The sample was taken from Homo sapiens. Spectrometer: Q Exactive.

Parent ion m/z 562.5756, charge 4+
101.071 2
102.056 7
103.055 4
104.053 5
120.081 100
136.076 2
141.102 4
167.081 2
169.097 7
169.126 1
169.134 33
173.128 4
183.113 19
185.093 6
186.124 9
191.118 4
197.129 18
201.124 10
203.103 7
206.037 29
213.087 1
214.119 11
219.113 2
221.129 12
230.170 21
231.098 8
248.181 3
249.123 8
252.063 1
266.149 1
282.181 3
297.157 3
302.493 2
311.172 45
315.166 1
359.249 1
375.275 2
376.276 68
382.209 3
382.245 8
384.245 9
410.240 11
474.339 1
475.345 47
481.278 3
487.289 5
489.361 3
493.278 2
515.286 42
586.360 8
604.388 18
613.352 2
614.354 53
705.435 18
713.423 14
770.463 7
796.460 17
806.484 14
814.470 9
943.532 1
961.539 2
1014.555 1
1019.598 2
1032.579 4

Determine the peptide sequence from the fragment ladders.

Neutral precursor mass: 2246.273 Da, from m/z 562.5756 at charge 4+.

y ions: C-terminus first, starting mass water plus a proton (19.018):
y1 376.276: +357.258 = K(+229.16)
y2 475.345: +99.069 = V
y3 604.388: +129.043 = E
y4 705.435: +101.047 = T
y5 806.484: +101.049 = T
y7 1019.598: +213.114 = a gap that may be G + R, or N + V (this step gives no order)
Final y -> MH+: 1227.68 = a stretch of undetermined residues

For the b series, read from the N-terminus and start from a proton (1.007):
b2 384.245: +383.238 = a gap that may be G + P, after taking off the terminal +229.16 (this step gives no order)
b3 515.286: +131.041 = M
b4 614.354: +99.068 = V
b5 713.423: +99.069 = V
b6 814.470: +101.047 = T
b7 961.539: +147.069 = F
b8 1032.579: +71.040 = A

Between the cleavages of b 1032.579 and y 1019.598, by the precursor mass: 196.11 = a gap that may be P + V (this step gives no order)

So far the sequence reads [383.238]MVVTFA[196.11][213.114]TTEVK[TMT6plex], with masses in place of the unread parts.

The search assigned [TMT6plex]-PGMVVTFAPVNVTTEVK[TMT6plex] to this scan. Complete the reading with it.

[TMT6plex]-PG accounts for the 383.238 gap (calc. 383.237).
PV accounts for the 196.11 gap (calc. 196.121).
NV accounts for the 213.114 gap (calc. 213.111).
Its calculated mass is 2246.275 Da, and the precursor gives 2246.273.

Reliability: almost certain, 99%
Peaks accounted for:
- y1, 376.276
- y2, 475.345
- y3, 604.388
- y4, 705.435
- y5, 806.484
- y7, 1019.598
- b2, 384.245
- b3, 515.286
- b4, 614.354
- b5, 713.423
- b6, 814.470
- b7, 961.539
- b8, 1032.579
- y1-NH3, 359.249
- b6-H2O, 796.460
- b7-H2O, 943.532
- a3, 487.289
- a4, 586.360
- AP-CO internal, 141.102
- AP internal, 169.097
- PV-CO internal, 169.134
- VT-CO internal, 173.128
- VT-H2O internal, 183.113
- TT-H2O internal, 185.093
- VN-CO internal, 186.124
- FA-CO internal, 191.118
- PV internal, 197.129
- VT internal, 201.124
- TT internal, 203.103
- TE-H2O internal, 213.087
- VN internal, 214.119
- FA internal, 219.113
- TF-CO internal, 221.129
- TE internal, 231.098
- TF internal, 249.123
- NVT-H2O internal, 297.157
- PVN internal, 311.172
- NVT internal, 315.166
- APVN internal, 382.209
- PVNV internal, 410.240
- immonium E, 102.056
- immonium M, 104.053
- immonium F, 120.081
- whole tag, 230.170